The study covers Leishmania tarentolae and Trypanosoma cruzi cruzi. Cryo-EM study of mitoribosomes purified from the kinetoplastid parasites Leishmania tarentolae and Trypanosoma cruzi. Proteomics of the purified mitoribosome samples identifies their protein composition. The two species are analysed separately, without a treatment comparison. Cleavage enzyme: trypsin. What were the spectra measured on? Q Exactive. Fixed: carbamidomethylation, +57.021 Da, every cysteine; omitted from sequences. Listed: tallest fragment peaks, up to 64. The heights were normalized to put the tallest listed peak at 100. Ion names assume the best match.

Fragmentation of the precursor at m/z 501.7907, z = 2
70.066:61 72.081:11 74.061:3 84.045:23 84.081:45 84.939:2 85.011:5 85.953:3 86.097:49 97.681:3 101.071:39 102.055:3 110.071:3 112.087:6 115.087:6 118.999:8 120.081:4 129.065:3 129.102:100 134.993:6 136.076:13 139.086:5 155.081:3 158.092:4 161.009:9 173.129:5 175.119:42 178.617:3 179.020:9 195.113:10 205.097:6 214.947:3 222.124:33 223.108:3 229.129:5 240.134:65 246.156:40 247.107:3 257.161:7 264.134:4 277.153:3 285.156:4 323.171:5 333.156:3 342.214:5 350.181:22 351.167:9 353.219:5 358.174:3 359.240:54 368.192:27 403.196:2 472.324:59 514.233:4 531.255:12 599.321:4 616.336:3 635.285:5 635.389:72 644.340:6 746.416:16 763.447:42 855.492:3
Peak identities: 635.389 y5, 240.134 b2, 472.324 y4, 359.240 y3, 86.097 immonium L/I, 84.081 immonium K-NH3, 175.119 y1, 763.447 y6, 246.156 y2, 101.071 immonium Q, 222.124 b2-H2O, 368.192 b3, 84.045 a1, 350.181 b3-H2O, 746.416 y6-NH3, 136.076 immonium Y, 531.255 b4, 351.167 b3-NH3, 257.161 internal KQ, 112.087 immonium R-NH3, 644.340 b5, 342.214 y3-NH3, 229.129 y2-NH3, 158.092 y1-NH3, 514.233 b4-NH3, 223.108 b2-NH3, 277.153 internal YL
Peptide call: (pyro)-QKQYLLAR
ID confidence: very high
Other possibilities: none found
Chemical formula: C46H75N13O12 | Calculated mass: 1001.5658 Da | Explained intensity: 69% | Bonds covered: 6 of 7 | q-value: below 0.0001 | Species: Leishmania tarentolae | Precursor neutral mass: 1001.567 Da | Order taken from the database: Q1-K2